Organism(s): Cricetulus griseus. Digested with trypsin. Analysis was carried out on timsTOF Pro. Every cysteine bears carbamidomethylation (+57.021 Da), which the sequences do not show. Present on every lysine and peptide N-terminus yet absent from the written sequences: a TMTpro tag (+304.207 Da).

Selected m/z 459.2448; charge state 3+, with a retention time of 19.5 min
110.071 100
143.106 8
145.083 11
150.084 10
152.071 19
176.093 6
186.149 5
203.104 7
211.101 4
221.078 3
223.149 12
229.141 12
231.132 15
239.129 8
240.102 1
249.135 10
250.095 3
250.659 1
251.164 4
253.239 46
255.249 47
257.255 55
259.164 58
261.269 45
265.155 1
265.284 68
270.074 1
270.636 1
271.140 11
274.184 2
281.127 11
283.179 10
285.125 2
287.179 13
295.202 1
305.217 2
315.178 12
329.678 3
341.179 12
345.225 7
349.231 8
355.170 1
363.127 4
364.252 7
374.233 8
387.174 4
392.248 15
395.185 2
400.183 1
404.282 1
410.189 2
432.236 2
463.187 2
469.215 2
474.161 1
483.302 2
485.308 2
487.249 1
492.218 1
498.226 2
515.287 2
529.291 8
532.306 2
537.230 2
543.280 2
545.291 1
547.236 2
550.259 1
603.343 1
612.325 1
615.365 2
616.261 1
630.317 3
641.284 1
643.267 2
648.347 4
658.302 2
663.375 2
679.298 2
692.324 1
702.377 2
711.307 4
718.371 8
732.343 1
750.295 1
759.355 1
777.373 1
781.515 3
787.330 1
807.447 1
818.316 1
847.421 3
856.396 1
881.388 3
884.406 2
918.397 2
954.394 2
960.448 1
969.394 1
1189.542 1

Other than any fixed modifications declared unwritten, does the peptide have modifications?
No, nothing to report.

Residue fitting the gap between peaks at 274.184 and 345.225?
A residue mass of 71.037, that of alanine (A), matches the observed gap of 71.041.

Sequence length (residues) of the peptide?
The peptide has 10 residues.

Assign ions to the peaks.
274.184 y2, 345.225 y3, 718.371 y7, 847.421 y8, 392.248 b1, 265.155 b2 2+, 329.678 b3 2+, 515.287 y5-H2O, 630.317 y6-NH3, 315.178 y6-H2O 2+, 364.252 a1, 110.071 imm H

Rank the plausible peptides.
SHEANSTAVR
How sure: fairly high, 85%